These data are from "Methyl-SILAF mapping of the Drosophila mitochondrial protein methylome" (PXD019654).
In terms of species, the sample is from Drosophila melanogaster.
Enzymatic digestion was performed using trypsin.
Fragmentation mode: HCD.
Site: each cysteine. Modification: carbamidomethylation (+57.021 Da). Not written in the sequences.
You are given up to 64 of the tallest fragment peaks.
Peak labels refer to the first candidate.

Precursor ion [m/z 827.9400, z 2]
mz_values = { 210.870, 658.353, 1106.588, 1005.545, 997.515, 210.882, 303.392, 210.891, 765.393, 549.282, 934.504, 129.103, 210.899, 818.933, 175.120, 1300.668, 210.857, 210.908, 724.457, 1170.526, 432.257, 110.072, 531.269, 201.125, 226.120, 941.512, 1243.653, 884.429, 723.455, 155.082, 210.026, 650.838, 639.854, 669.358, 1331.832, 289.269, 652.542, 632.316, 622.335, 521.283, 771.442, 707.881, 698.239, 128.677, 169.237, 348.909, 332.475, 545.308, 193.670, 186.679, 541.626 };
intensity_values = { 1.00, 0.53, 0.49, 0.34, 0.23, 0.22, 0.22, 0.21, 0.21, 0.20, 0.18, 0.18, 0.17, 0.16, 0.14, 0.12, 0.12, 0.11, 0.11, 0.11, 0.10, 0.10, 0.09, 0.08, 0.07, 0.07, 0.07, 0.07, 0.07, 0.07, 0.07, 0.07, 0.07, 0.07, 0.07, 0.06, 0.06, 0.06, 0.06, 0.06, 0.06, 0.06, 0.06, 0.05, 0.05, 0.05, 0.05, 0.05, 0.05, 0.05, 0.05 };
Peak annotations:
- 175.120: y1+
- 432.257: y3+
- 658.353: y5+
- 771.442: y6+
- 934.504: y7+
- 1005.545: y8+
- 1106.588: y9+
- 1243.653: y10+
- 622.335: y10++
- 1300.668: y11+
- 650.838: y11++
- 155.082: b2+
- 549.282: b6+
- 884.429: b9+
- 997.515: b10+
- 531.269: b6-H2O+
- 632.316: b7-H2O+
- 521.283: a6+
- 818.933: precursor-H2O++
- 201.125: internal SL
- 110.072: imm(H)
Ranked matches:
  GPSLGHTAYIPEKER - probable
Modifications: none; Elemental formula: C73H115N21O23; Calculated mass: 1653.8475 Da; Precursor mass error: +10.9 ppm; Matched intensity: 46%; Bonds covered: 10 of 14; Protein's organism: Drosophila melanogaster; Precursor neutral mass: 1653.865 Da; Order not fixed by the main ion series: G1-P2, S3-L4, P11-E12, K13-E14